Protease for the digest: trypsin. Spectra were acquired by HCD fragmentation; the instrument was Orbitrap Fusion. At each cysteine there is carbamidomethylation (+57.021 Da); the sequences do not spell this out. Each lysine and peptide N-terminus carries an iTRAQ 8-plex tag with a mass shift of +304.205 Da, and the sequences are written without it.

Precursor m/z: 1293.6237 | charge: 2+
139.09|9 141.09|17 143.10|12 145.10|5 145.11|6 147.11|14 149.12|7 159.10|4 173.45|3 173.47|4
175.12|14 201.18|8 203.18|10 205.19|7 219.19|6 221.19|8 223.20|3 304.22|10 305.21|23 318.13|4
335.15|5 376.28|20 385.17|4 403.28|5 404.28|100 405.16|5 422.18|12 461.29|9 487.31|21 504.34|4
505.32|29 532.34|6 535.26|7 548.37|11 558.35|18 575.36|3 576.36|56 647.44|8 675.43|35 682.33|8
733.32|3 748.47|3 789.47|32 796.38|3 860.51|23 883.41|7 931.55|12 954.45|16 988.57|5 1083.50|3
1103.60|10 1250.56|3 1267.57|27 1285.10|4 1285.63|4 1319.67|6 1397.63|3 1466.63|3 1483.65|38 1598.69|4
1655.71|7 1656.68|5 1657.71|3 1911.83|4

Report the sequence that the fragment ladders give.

From precursor m/z 1293.6237 and charge 2+, the neutral mass comes to 2585.233 Da.

Reading from the C-terminal end, the y series starts at water plus a proton (19.018):
y1 175.12: +156.10 = R
y2 335.15: +160.03 = C(+57.02)
y3 422.18: +87.03 = S
y4 535.26: +113.08 = L/I
y5 682.33: +147.07 = F
y6 796.38: +114.05 = N
y7 883.41: +87.03 = S
y8 954.45: +71.04 = A
y9 1083.50: +129.05 = E
y11 1267.57: +184.07 = a gap, perhaps P + S
y13 1483.65: +216.08 = a gap, perhaps D + T, or E + S
y14 1598.69: +115.04 = tentatively D
y15 1655.71: +57.02 = G
y 1911.83: +256.12 = tentatively Q + Q
From the last y ion to the whole peptide (MH+): 674.41 = an unread stretch

b series, N-terminal end first, starting from the mass of a proton (1.007):
b1 404.28: +403.27 = V with the terminal +304.21
b2 505.32: +101.04 = T
b3 576.36: +71.04 = A
b4 675.43: +99.07 = V
b5 789.47: +114.04 = N
b6 860.51: +71.04 = A
b7 931.55: +71.04 = A
b8 988.57: +57.02 = G
b9 1103.60: +115.03 = tentatively D
b11 1319.67: +216.07 = a gap, perhaps D + T, or E + S

Result: VTAVNAAG(115.03 Da)(216.07 Da)(184.07 Da)EASNFLSCR, incomplete where a mass is shown. Read L as L or I.

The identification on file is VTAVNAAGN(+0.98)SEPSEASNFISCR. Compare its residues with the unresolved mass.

N(+0.98) weighs 115.027, for the gap of 115.03.
SE weighs 216.075, for the gap of 216.07.
PS weighs 184.085, for the gap of 184.07.
The peptide's calculated mass is 2585.233 Da.

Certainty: confident, 99%
Interpreted peaks: y1 175.12, y2-NH3 318.13, y2 335.15, a1 376.28, PSEA internal 385.17, b1 404.28, y3-NH3 405.16, y3 422.18, b2-H2O 487.31, b2 505.32, y4 535.26, a3 548.37, b3-H2O 558.35, b3 576.36, a4 647.44, b4 675.43, y5 682.33, y13-H2O²⁺ 733.32, b5 789.47, y6 796.38, b6 860.51, y7 883.41, b7 931.55, y8 954.45, b8 988.57, y9 1083.50, b9 1103.60, y11-NH3 1250.56, y11 1267.57, prec-NH3²⁺ 1285.10, b11 1319.67, y13-NH3 1466.63, y13 1483.65, y14 1598.69, y15 1655.71, y18 1911.83